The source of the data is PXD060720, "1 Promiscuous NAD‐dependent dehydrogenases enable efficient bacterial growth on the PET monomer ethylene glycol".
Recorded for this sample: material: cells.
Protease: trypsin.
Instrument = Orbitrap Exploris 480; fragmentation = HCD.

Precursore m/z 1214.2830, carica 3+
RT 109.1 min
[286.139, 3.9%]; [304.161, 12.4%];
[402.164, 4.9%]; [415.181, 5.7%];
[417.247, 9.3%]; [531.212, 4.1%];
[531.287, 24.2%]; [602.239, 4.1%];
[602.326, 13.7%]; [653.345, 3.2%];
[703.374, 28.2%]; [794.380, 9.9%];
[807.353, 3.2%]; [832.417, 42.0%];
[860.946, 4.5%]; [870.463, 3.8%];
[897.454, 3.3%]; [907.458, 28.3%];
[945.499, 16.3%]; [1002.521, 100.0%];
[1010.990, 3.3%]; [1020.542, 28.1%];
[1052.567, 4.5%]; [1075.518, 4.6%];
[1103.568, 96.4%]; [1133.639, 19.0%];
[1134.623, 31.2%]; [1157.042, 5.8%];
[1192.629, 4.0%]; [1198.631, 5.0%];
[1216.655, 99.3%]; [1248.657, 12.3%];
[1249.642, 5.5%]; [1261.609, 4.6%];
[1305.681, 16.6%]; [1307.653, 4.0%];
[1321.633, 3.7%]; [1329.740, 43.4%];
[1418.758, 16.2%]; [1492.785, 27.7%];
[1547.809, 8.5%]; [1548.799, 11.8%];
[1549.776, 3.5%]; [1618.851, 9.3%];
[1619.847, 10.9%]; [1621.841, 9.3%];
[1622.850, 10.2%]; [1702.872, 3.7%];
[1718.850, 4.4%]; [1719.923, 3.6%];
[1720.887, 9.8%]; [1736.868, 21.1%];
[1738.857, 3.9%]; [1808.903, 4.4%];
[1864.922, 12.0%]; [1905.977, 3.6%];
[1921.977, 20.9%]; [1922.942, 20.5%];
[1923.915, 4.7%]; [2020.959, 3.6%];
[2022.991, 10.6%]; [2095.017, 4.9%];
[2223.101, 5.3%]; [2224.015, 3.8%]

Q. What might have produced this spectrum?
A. GAEANHTLILIDGIEATGGADEYILTGLETANIER
Estimated confidence: 99%
Other candidates: none in contention

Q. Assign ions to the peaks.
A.
  286.139 internal IDG
  304.161 y2
  415.181 internal DGIE
  417.247 y3
  531.287 y4
  602.326 y5
  653.345 b13++
  703.374 y6
  794.380 b8
  832.417 y7
  907.458 b9
  945.499 y8
  1002.521 y9
  1020.542 b10
  1103.568 y10
  1133.639 b11
  1198.631 y11-H2O
  1216.655 y11
  1248.657 b12
  1305.681 b13
  1329.740 y12
  1418.758 b14
  1492.785 y13
  1547.809 b15
  1618.851 b16
  1619.847 b16 isotope
  1621.841 y14
  1622.850 y14 isotope
  1702.872 b17-NH3
  1718.850 y15-H2O
  1736.868 y15
  1864.922 y17
  2022.991 y19
  2223.101 y21